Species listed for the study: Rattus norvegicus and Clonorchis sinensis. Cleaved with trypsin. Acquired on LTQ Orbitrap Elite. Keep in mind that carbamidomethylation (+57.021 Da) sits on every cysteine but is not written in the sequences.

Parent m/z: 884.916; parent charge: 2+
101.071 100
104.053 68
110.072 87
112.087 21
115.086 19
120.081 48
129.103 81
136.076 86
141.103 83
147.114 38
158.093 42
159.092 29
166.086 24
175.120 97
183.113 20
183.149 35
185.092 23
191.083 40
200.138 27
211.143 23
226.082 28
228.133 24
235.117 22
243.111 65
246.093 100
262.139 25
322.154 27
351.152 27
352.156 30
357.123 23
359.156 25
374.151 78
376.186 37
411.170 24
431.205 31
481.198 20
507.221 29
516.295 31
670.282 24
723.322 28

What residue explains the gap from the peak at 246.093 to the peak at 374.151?
Peak-to-peak difference 128.058; matches glutamine (Q), residue mass 128.059.

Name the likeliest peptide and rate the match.
MNQVVDGLQNYMNDK
Probability correct: 0.99
Other candidates: none close

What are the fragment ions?
101.071: Imm-Q | 104.053: Imm-M | 129.103: y1-H2O | 136.076: Imm-Y | 147.114: y1 | 246.093: b2 | 262.139: y2 | 357.123: b3-NH3 | 359.156: y3-NH3 | 374.151: b3 | 376.186: y3 | 507.221: y4 | 670.282: y5

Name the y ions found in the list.
y1, y2, y3, y4 and y5.

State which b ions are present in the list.
b2 and b3.

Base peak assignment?
m/z 246.093, ion b2, the first 2 residues (MN), charge 1+.

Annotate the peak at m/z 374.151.
Ion: b3. m/z: 374.151. Corresponds to the first 3 residues (MNQ), charge 1+.